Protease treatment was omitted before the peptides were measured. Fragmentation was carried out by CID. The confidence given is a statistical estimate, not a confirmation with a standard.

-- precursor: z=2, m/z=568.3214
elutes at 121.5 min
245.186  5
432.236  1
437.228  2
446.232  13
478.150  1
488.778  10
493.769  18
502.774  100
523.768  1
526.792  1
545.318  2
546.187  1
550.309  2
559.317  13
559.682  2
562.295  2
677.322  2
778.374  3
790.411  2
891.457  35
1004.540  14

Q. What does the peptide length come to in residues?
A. 9 residues in total.

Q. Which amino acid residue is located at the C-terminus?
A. It is leucine or isoleucine (L/I).

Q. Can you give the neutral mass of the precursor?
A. Evaluating 2 × (m/z − 1.00728) gives 1134.628 Da.

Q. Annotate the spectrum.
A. 245.186 y2 +LL | 562.295 b4 | 677.322 b5 +D | 778.374 b6 +T | 891.457 b7 +L | 446.232 b7^2 | 1004.540 b8 +L | 502.774 b8^2 | 437.228 b7-H2O^2 | 493.769 b8-H2O^2 | 559.317 parent-H2O^2

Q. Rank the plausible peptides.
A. LRYEDTLLL
Match confidence: confident

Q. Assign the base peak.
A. The peak at m/z 502.774 is b8^2: the first 8 residues (LRYEDTLL), charge 2+.

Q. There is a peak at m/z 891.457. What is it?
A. mz=891.457; ion=b7; description=the first 7 residues (LRYEDTL), charge 1+

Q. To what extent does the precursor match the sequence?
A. theoretical_mz=568.3215; error=-0.2 ppm.